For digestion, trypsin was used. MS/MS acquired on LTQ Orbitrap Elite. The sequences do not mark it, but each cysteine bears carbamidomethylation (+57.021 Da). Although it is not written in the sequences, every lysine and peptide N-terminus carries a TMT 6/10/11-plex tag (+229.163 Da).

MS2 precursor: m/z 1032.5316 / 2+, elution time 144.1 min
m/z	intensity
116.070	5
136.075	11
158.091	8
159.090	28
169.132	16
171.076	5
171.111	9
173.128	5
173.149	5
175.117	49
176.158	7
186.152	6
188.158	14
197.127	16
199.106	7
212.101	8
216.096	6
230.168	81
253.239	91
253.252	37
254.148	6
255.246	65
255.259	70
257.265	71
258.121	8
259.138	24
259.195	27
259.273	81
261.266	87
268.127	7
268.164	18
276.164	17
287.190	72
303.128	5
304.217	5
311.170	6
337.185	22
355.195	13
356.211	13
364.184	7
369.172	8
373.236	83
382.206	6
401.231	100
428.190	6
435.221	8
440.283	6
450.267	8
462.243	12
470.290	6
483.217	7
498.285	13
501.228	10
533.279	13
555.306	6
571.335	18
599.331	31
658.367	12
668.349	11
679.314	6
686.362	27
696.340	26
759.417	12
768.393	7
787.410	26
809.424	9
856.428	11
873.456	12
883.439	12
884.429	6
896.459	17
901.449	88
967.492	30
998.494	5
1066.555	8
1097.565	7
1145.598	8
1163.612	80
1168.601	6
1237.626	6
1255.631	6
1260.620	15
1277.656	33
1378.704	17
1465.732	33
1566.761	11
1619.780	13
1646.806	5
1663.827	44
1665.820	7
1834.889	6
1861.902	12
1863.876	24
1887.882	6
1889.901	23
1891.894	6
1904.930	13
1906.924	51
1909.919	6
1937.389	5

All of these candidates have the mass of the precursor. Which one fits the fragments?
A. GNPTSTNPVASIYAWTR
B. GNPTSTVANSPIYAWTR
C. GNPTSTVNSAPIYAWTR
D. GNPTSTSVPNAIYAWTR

A, peptide GNPTSTNPVASIYAWTR.

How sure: 99%
Peak annotations: {"b2": 401.231, "b7": 901.449, "a2": 373.236, "whole tag": 230.168, "y10": 1163.612, "b1": 287.190, "y1": 175.117, "y15": 1663.827, "y11": 1277.656, "y13": 1465.732, "b4": 599.331, "y8": 967.492, "imm W": 159.090, "a1": 259.195, "b5": 686.362, "y5": 696.340, "b6": 787.410, "y2-NH3": 259.138, "int. PVA": 268.164, "a4": 571.335, "y2": 276.164, "y12": 1378.704, "y7": 896.459, "int. PV-CO": 169.132, "int. PV": 197.127, "y11-NH3": 1260.620, "b3": 498.285, "y4": 533.279, "int. PVAS": 355.195, "a6": 759.417, "a5": 658.367, "y3": 462.243, "b7-H2O": 883.439, "a7": 873.456, "b5-H2O": 668.349, "imm Y": 136.075, "int. PTSTN": 501.228, "int. VA": 171.111, "y6": 809.424, "int. AW": 258.121, "y10-H2O": 1145.598, "int. ASIY": 435.221, "int. NP": 212.101, "y9": 1066.555, "y1-NH3": 158.091, "int. SIY": 364.184, "b9": 1097.565, "int. PT": 199.106, "b11": 1255.631, "b7-NH3": 884.429, "b10": 1168.601, "int. NPV": 311.170, "y5-NH3": 679.314, "b11-H2O": 1237.626, "int. TN": 216.096, "int. NPVA": 382.206, "a3": 470.290, "int. STN": 303.128, "y15-NH3": 1646.806, "b8": 998.494}